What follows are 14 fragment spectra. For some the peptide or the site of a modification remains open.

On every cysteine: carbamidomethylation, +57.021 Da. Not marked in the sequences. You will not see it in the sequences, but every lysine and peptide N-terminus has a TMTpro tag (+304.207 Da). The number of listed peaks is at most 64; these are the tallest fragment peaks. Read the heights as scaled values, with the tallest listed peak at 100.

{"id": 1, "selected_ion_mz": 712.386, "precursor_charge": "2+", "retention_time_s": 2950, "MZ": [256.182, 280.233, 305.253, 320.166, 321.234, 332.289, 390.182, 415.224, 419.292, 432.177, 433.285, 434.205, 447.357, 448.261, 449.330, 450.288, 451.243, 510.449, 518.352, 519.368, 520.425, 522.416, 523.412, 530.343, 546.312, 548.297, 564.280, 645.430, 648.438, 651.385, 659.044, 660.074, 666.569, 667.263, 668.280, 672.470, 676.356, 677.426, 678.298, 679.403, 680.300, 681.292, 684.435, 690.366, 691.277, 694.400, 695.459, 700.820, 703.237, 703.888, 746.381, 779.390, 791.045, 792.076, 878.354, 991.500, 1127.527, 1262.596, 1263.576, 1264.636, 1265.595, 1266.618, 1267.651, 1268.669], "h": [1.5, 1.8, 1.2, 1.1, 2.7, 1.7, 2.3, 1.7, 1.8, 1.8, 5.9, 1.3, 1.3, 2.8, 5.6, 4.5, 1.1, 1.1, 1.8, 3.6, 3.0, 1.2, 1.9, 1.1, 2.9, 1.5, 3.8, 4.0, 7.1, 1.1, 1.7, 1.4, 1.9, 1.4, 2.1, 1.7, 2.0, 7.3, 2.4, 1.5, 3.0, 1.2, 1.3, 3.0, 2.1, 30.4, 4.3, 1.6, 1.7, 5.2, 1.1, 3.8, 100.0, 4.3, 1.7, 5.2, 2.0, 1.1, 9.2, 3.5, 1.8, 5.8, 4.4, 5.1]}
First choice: QLVTNCTQR (80%)
Annotation: y6++ (390.182); b1 (433.285); a2 (518.352); y4 (564.280); b3 (645.430); y5 (678.298); precursor-NH3++ (703.888); y8 (991.500)

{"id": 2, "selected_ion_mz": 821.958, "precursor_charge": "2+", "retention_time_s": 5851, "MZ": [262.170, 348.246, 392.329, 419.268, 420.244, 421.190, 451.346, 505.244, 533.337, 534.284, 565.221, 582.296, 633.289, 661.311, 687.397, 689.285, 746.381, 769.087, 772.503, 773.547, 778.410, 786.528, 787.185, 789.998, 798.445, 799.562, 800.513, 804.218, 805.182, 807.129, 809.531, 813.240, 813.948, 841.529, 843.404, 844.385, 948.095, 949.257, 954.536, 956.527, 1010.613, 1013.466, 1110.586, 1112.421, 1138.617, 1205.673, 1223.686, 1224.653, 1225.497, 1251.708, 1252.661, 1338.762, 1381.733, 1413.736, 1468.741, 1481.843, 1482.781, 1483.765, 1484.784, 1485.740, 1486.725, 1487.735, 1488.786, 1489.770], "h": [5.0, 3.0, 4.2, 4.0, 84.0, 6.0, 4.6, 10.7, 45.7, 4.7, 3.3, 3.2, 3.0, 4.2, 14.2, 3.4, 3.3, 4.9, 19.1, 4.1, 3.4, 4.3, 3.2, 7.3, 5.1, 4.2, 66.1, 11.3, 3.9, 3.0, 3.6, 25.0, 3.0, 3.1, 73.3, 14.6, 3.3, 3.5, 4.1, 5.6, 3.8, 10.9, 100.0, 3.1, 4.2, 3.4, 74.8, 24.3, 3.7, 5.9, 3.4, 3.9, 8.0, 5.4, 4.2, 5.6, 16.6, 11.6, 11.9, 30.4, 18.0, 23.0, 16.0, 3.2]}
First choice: DLPGIPLQNESR (99%)
Molecular formula: C65[13C]7H120N18[15N]2O23
Calculated monoisotopic mass: 1641.9011 Da
Protein: Flap endonuclease GEN homolog 1 (GEN1, Q17RS7)
Species: Homo sapiens
Annotation: b1 (420.244); y4 (505.244); b2 (533.337); PLQNE internal (582.296); y5 (633.289); b4 (687.397); y6 (746.381); b5 (800.513); y7 (843.404); y8 (956.527); b7 (1010.613); y10 (1110.586); y11-H2O (1205.673); y11 (1223.686); b10 (1381.733); b11 (1468.741)

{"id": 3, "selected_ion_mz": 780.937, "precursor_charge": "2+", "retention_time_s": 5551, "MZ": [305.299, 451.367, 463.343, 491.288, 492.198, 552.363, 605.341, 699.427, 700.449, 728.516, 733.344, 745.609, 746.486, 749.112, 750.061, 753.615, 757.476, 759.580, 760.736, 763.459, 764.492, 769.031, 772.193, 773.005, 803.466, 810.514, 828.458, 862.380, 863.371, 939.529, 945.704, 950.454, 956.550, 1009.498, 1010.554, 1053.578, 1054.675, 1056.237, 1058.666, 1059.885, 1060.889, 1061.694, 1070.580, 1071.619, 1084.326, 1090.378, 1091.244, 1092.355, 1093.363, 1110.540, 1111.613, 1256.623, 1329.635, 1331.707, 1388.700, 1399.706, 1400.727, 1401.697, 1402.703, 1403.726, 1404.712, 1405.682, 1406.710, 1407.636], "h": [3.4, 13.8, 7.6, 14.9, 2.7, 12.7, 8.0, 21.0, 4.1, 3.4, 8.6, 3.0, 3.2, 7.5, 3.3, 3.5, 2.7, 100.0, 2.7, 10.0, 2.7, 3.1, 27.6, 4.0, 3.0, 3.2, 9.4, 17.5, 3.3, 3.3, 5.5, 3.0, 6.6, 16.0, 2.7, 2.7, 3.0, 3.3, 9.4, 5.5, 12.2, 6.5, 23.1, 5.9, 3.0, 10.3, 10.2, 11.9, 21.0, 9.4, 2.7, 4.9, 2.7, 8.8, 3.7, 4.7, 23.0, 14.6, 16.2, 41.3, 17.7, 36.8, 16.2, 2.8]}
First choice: WNQEFTK (99%)
Molecular formula: C60[13C]14H111N13[15N]4O19
Calculated monoisotopic mass: 1559.8593 Da
Protein: Endoribonuclease Dicer (DICER1, Q9UPY3)
Species: Homo sapiens
Annotation: b1 (491.288); y2 (552.363); b2 (605.341); y3 (699.427); y4 (828.458); y5-NH3 (939.529); y5 (956.550); b5 (1009.498); y6 (1070.580); b6 (1110.540)

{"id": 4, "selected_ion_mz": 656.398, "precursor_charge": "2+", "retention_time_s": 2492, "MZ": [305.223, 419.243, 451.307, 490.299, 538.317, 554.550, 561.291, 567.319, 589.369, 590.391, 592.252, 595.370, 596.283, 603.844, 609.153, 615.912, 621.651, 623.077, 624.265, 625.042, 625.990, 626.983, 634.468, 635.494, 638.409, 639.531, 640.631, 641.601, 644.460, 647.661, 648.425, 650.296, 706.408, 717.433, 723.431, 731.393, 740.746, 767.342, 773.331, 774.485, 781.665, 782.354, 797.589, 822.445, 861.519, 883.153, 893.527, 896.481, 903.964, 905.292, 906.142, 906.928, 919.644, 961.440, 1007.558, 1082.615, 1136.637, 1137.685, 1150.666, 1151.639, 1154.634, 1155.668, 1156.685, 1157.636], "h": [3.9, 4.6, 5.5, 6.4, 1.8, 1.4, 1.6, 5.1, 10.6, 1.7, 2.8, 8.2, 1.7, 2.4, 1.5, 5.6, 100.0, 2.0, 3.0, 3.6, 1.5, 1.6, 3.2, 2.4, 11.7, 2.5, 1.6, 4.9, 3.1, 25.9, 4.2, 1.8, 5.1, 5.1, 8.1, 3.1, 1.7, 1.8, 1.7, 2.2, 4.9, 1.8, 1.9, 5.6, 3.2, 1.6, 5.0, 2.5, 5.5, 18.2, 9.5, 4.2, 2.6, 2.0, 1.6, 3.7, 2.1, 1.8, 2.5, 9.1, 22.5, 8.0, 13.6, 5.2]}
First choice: NAVQGSK (90%)
Molecular formula: C44[13C]14H100N12[15N]4O17
Calculated monoisotopic mass: 1310.7803 Da
Protein: PACRG-like protein (PACRGL, Q8N7B6)
Species: Homo sapiens
Annotation: b1 (419.243); y1 (451.307); b2 (490.299); b3 (589.369); y3 (595.370); y4-NH3 (706.408); b4 (717.433); y4 (723.431); y6 (893.527)

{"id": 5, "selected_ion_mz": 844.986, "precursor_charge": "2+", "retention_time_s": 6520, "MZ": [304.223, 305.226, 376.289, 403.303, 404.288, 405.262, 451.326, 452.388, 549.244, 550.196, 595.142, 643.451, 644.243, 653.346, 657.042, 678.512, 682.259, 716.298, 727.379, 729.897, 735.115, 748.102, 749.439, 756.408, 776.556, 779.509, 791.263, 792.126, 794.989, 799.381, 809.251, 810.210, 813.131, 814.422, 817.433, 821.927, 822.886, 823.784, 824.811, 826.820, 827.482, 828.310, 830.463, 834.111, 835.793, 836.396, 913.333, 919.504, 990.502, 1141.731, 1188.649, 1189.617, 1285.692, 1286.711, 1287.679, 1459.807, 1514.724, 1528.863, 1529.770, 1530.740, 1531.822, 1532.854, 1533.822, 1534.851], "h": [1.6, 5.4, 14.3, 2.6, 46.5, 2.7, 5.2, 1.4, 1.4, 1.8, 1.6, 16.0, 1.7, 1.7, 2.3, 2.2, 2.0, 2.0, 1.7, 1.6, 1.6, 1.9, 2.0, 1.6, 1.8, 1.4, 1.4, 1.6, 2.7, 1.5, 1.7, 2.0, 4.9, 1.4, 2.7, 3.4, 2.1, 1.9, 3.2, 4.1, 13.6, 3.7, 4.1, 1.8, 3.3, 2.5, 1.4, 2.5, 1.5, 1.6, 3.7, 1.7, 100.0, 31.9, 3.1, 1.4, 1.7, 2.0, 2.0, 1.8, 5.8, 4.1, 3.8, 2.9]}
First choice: VPPTAAVAQVFER (90%)
Molecular formula: C71[13C]7H126N18[15N]2O21
Calculated monoisotopic mass: 1687.9582 Da
Protein: AT-rich interactive domain-containing protein 3B (ARID3B, Q8IVW6)
Species: Homo sapiens
Annotation: a1 (376.289); b1 (404.288); y7-H2O (830.463); y8 (919.504); y11 (1188.649); y12 (1285.692); y12 13C (1286.711)

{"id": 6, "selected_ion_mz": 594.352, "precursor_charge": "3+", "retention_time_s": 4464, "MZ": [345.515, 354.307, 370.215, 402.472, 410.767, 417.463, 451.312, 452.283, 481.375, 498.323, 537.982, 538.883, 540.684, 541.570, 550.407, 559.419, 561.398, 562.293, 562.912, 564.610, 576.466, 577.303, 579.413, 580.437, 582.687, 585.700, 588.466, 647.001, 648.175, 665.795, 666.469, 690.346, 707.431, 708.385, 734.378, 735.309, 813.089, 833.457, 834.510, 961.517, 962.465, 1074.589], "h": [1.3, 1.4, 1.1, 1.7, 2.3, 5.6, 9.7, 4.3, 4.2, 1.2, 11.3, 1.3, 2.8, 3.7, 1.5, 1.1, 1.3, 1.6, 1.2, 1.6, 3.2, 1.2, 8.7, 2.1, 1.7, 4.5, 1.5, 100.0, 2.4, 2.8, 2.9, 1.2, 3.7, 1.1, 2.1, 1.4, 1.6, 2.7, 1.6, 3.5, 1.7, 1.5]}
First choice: AQTEVQLQQK (90%)
Molecular formula: C65[13C]14H135N17[15N]4O24
Calculated monoisotopic mass: 1780.0340 Da
Protein: Golgin subfamily B member 1 (GOLGB1, Q14789)
Species: Homo sapiens
Annotation: y4++ (410.767); y1 (451.312); y3 (707.431); b4 (734.378); b5 (833.457); b6 (961.517); b7 (1074.589)

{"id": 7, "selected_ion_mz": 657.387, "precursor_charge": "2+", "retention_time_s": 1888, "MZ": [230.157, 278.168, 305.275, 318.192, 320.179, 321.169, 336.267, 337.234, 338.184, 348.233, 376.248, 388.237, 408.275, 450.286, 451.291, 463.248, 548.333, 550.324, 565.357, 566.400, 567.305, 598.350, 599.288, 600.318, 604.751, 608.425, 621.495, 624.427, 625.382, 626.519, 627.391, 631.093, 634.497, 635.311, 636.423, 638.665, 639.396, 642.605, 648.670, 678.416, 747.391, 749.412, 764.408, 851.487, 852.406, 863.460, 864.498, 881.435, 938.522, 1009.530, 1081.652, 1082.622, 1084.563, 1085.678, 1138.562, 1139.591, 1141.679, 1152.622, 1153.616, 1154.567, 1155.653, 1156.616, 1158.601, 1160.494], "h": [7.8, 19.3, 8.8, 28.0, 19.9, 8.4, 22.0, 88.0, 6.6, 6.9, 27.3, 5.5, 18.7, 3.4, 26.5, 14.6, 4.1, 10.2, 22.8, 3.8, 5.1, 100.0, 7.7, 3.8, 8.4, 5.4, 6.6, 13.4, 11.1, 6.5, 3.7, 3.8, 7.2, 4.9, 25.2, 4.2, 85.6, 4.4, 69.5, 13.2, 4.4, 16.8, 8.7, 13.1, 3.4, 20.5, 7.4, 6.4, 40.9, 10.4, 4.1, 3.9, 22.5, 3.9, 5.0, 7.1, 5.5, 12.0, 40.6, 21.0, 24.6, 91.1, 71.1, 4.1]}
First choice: ASSQANK (99%)
Molecular formula: C43[13C]14H98N12[15N]4O18
Calculated monoisotopic mass: 1312.7596 Da
Protein: Polycomb group protein ASXL1 (ASXL1, Q8IXJ9)
Species: Homo sapiens
Annotation: b1 (376.248); y2-NH3 (548.333); b3 (550.324); y2 (565.357); y3 (636.423); b5 (749.412); y5 (851.487); b6 (863.460); y6 (938.522)

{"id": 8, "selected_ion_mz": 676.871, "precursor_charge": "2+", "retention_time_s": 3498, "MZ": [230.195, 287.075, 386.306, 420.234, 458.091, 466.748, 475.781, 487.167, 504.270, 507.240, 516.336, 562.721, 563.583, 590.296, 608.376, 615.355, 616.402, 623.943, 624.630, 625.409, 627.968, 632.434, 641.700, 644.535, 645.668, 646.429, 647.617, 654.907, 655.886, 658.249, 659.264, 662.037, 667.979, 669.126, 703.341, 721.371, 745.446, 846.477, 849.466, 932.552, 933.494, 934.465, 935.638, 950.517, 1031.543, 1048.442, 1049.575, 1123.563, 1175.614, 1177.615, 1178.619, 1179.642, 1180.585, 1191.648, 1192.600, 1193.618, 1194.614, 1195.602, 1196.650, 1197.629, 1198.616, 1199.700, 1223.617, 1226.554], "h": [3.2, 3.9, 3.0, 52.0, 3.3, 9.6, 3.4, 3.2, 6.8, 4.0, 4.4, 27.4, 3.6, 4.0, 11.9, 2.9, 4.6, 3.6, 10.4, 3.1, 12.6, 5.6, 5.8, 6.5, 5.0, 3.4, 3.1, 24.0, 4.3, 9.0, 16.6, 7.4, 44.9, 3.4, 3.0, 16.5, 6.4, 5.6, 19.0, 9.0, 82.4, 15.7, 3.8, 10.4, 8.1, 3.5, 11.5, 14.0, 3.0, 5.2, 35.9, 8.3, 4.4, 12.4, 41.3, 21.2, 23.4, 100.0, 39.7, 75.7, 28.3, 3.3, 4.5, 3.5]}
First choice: DSTLQTVER (99%)
Molecular formula: C50[13C]7H98N14[15N]2O21
Calculated monoisotopic mass: 1351.7268 Da
Protein: Centromere-associated protein E (CENPE, Q02224)
Species: Homo sapiens
Annotation: b1 (420.234); y4 (504.270); b3-H2O (590.296); y6 (745.446); y7 (846.477); b5 (849.466); y8 (933.494); b6 (950.517); b7-H2O (1031.543); b7 (1049.575); b8 (1178.619); b8 13C (1179.642)

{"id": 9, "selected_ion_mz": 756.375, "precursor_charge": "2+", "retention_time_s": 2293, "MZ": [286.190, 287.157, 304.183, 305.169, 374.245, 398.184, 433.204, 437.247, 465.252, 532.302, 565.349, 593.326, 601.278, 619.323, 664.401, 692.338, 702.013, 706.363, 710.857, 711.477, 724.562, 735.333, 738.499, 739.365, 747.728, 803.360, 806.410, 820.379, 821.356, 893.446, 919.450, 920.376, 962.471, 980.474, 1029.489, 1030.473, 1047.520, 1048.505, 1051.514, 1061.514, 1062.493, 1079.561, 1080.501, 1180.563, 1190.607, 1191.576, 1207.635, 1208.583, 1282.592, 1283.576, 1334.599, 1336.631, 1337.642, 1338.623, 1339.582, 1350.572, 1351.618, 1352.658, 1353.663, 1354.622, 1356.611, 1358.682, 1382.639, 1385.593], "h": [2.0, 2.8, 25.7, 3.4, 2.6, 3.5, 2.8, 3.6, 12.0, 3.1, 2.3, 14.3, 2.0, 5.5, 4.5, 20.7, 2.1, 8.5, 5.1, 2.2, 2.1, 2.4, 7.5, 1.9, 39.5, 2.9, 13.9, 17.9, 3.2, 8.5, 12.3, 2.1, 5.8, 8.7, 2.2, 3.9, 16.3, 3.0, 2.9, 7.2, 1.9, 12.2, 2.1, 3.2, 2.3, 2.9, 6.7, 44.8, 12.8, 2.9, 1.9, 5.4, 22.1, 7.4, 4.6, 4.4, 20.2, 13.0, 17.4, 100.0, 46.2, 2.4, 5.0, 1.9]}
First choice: CQVNSSVEER (99%)
Molecular formula: C54[13C]7H103N17[15N]2O23S
Calculated monoisotopic mass: 1510.7370 Da
Protein: Anillin (ANLN, Q9NQW6)
Species: Homo sapiens
Annotation: y3 (433.204); a1 (437.247); b1 (465.252); b2 (593.326); y5-H2O (601.278); y5 (619.323); a3 (664.401); y6 (706.363); y7-NH3 (803.360); b4 (806.410); y7 (820.379); b5 (893.446); y8 (919.450); b6-H2O (962.471); b6 (980.474); y9-H2O (1029.489); y9-NH3 (1030.473); y9 (1047.520); b7-H2O (1061.514); b7-NH3 (1062.493); b7 (1079.561); b8-H2O (1190.607); b8-NH3 (1191.576); b8 (1208.583); b9 (1337.642); b9 13C (1338.623)

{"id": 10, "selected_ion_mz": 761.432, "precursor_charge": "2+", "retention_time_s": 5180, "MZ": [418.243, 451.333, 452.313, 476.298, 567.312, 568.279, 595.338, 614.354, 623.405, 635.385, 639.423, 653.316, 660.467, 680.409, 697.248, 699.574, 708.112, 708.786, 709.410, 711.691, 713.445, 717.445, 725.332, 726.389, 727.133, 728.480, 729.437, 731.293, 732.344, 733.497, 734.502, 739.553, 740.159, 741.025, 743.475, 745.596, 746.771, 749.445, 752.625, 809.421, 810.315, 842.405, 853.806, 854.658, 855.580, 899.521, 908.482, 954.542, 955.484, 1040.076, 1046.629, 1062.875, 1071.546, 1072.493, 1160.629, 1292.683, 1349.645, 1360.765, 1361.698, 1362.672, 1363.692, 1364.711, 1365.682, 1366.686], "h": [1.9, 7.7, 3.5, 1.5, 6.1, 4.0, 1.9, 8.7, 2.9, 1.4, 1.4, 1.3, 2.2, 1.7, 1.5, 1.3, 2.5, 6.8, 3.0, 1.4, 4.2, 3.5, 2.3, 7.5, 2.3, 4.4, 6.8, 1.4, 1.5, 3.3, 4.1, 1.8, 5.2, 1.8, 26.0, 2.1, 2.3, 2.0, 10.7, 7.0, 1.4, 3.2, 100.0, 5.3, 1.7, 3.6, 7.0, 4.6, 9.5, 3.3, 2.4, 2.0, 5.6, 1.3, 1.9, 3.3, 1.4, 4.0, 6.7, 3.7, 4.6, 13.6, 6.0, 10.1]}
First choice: GNFGEVYK (90%)
Molecular formula: C58[13C]14H110N12[15N]4O19
Calculated monoisotopic mass: 1520.8484 Da
Protein: Tyrosine-protein kinase Fer (FER, P16591)
Species: Homo sapiens
Annotation: y3 (713.445); b5 (809.421); y5 (899.521); b6 (908.482); b7 (1071.546); y7 (1160.629)

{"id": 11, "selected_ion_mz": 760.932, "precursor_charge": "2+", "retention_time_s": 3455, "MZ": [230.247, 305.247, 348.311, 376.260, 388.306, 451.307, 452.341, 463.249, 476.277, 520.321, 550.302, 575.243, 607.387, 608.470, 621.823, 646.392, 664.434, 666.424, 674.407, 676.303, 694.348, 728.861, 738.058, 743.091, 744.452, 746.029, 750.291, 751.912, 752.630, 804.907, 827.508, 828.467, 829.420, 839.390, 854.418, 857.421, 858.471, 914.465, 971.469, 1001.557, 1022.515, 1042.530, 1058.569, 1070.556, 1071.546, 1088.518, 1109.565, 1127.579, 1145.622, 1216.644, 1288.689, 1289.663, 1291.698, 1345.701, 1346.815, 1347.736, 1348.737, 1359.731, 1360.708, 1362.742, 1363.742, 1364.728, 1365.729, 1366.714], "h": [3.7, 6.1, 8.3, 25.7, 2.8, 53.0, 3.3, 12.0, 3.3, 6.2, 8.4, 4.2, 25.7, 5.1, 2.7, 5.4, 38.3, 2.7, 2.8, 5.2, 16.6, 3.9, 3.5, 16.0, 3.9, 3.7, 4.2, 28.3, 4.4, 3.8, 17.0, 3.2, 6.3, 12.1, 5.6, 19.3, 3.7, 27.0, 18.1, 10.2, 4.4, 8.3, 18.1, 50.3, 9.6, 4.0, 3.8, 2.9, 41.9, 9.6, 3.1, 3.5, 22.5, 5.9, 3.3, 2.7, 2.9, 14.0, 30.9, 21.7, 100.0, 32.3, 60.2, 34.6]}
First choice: ASGSSYGGVK (99%)
Molecular formula: C54[13C]14H111N13[15N]4O21
Calculated monoisotopic mass: 1519.8492 Da
Protein: Fidgetin-like protein 1 (FIGNL1, Q6PIW4)
Species: Homo sapiens
Annotation: b1 (376.260); y1 (451.307); b3 (520.321); y3 (607.387); y4 (664.434); b5 (694.348); precursor-H2O++ (751.912); y5 (827.508); b6-H2O (839.390); b6 (857.421); b7 (914.465); b8 (971.469); y7 (1001.557); y8 (1058.569); b9 (1070.556); b9 13C (1071.546); y9-H2O (1127.579); y9 (1145.622)

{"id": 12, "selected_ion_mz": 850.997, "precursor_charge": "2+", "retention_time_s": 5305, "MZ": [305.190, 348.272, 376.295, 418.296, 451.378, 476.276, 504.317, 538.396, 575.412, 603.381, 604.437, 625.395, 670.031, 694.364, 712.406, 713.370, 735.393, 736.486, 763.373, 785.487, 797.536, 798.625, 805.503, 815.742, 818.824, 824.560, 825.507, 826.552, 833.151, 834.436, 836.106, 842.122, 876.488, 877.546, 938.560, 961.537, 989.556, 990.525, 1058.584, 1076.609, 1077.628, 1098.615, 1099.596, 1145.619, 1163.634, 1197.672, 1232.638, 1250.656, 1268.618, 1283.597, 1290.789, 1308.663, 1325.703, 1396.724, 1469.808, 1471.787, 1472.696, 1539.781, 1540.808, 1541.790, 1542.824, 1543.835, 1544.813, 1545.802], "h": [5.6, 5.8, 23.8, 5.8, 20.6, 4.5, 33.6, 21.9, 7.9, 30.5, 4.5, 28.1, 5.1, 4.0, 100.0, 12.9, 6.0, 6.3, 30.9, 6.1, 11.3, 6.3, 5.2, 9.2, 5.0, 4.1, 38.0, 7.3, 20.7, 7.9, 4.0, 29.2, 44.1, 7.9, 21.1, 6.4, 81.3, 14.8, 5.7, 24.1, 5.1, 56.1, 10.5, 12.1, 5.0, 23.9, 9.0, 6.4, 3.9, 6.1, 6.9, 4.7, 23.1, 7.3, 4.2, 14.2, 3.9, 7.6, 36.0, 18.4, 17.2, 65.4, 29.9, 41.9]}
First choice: AQVCLISSSK (99%)
Molecular formula: C61[13C]14H131N15[15N]4O22S
Calculated monoisotopic mass: 1699.9788 Da
Protein: General transcription factor 3C polypeptide 3 (GTF3C3, Q9Y5Q9)
Species: Homo sapiens
Annotation: b2 (504.317); b3 (603.381); y3 (625.395); y4 (712.406); y5 (825.507); b5 (876.488); y6 (938.560); b6 (989.556); b7-H2O (1058.584); b7 (1076.609); b7 13C (1077.628); y7 (1098.615); b8-H2O (1145.619); b8 (1163.634); y8 (1197.672); b9-H2O (1232.638); b9 (1250.656); y9-NH3 (1308.663); y9 (1325.703)

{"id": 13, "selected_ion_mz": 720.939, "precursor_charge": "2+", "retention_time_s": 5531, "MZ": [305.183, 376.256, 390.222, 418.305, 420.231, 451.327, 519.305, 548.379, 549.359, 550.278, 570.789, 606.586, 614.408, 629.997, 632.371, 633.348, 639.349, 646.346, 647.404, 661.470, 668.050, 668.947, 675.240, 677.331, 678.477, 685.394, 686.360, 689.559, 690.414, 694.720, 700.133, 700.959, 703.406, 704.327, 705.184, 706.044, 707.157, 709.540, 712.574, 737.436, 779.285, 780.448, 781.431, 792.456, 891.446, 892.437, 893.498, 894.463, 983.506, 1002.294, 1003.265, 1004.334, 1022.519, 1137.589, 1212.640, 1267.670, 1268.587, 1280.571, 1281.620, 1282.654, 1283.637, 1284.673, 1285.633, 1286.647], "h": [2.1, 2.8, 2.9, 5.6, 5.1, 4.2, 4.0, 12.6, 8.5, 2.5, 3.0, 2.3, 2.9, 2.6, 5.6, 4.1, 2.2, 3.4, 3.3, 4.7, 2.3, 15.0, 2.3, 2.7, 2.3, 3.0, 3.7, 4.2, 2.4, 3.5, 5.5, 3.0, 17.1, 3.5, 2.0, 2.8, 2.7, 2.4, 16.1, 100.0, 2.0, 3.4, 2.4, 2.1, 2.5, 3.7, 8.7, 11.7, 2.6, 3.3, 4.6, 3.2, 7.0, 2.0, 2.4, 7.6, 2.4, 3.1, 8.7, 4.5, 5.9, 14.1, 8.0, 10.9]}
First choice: AQEFLPK (90%)
Molecular formula: C55[13C]14H111N11[15N]4O17
Calculated monoisotopic mass: 1439.8633 Da
Protein: MAX gene-associated protein (MGA, Q8IWI9)
Species: Homo sapiens
Annotation: b1 (376.256); y1 (451.327); y2 (548.379); b3 (633.348); y3 (661.470); b4 (780.448); b5 (893.498)

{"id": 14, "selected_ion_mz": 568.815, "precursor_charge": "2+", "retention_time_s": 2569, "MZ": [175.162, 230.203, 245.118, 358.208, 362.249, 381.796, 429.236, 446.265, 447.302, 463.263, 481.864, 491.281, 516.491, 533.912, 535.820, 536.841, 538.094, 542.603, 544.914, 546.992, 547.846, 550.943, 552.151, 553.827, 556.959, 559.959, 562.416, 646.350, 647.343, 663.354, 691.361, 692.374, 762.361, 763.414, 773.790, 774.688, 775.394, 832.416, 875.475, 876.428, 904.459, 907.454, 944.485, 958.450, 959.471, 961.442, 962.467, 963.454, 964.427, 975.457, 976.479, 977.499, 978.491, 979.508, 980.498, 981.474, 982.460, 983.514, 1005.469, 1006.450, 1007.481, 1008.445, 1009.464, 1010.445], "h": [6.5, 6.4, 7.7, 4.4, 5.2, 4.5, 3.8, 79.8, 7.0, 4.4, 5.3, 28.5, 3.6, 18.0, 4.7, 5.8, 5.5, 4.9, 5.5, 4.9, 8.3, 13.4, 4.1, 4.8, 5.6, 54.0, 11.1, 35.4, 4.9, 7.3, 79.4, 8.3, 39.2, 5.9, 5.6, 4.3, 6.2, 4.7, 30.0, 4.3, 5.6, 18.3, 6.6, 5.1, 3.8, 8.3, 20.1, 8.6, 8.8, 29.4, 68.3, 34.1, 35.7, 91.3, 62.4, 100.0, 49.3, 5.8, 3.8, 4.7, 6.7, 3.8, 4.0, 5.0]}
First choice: GEAEALSR (99%)
Molecular formula: C41[13C]7H82N12[15N]2O17
Calculated monoisotopic mass: 1135.6158 Da
Protein: Partner of Y14 and mago (PYM1, Q9BRP8)
Species: Homo sapiens
Annotation: y2-NH3 (245.118); y3-NH3 (358.208); y4-NH3 (429.236); y4 (446.265); b2 (491.281); y6 (646.350); y6 13C (647.343); a4 (663.354); b4 (691.361); b4 13C (692.374); y7 (775.394); b6 (875.475); b7-H2O (944.485)

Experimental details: The sample under study is from Homo sapiens. Conditions of this sample: strain: HEK293; material: streptavidin pulldown of cell lysate; extract: biotinylated proteins (BASU proximity labelling, streptavidin enrichment); mixed conditions: ZIKV sfRNA-BoxB or control RNA motif, Zika virus or mock infection. Digestion of the proteins employed trypsin. The instrument was Q Exactive HF, and the fragmentation method was CID.